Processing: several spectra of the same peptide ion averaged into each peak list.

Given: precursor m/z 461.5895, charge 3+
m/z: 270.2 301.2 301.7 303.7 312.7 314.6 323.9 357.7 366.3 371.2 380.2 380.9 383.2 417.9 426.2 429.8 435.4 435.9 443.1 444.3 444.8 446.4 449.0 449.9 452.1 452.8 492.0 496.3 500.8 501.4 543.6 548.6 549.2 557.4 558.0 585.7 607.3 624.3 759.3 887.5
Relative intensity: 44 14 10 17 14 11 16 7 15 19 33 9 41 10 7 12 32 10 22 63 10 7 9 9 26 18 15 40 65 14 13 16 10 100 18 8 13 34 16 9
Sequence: VHPNTPIQILGGH (99%)
PTMs: none; Share of listed intensity explained: 68%; Bond coverage: 7 of 12; Source protein: Uncharacterized protein C1039.02 (SPAC1039.02, Q9US39); Order taken from the database: V1-T5, G12-H13
Fragment matches: y3 (270.2); y6²⁺ (312.7); b6²⁺ (323.9); b7-H2O²⁺ (371.2); b7²⁺ (380.2); y4 (383.2); y8²⁺ (417.9); b8-H2O²⁺ (435.4); b8²⁺ (444.3); b9-H2O²⁺ (492.0); y5 (496.3); b9²⁺ (500.8); b5 (549.2); b10²⁺ (557.4); b11²⁺ (585.7); y6-NH3 (607.3); y6 (624.3); b7 (759.3); b8 (887.5)

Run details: The sample was taken from Schizosaccharomyces pombe. Dissociation method: CID. The fragment scans are low resolution (about ±0.5 m/z).